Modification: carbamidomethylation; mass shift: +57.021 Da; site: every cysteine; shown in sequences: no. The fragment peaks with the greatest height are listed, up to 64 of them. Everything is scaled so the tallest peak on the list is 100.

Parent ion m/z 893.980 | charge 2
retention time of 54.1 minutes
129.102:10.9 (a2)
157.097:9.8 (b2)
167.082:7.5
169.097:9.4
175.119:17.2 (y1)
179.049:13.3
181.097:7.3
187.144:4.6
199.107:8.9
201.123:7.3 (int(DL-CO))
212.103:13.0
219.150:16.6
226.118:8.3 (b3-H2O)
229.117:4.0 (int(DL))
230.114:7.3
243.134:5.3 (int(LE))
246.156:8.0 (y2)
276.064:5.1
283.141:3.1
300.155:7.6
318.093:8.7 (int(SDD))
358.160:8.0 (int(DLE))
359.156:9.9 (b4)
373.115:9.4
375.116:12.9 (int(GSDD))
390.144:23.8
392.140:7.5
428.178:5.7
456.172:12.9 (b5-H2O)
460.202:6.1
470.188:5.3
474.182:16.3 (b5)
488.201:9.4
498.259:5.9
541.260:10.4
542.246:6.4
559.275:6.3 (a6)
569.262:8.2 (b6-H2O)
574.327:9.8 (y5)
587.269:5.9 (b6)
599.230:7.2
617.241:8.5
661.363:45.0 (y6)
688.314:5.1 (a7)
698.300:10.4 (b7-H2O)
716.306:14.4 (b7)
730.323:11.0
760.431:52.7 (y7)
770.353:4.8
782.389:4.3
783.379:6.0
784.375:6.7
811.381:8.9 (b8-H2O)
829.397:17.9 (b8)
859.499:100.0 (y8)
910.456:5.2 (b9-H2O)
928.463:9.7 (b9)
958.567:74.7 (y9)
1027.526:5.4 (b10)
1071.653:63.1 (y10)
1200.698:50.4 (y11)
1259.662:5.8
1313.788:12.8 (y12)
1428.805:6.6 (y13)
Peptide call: VGSDDLELVVVSTNIAR
Estimated confidence: 99%
Competing matches: nothing close
Modified residues: none; Molecular formula: C76H131N21O28; Explained intensity: 72%; Backbone bonds with an ion: 12 of 16; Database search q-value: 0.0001; Protein match: Type II secretion system protein F domain protein (MXAN_4651, Q1D3F6); Protein positions: 170-186; Species: Myxococcus xanthus; Order taken from the database: V1-G2, S3-D4, T13-I15

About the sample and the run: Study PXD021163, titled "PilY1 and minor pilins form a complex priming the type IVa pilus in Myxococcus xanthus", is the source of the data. The material is from Myxococcus xanthus DK 1622. Experimental condition: strain: DK1622 derivative. The enzyme used for digestion was trypsin. These spectra were measured on Q Exactive.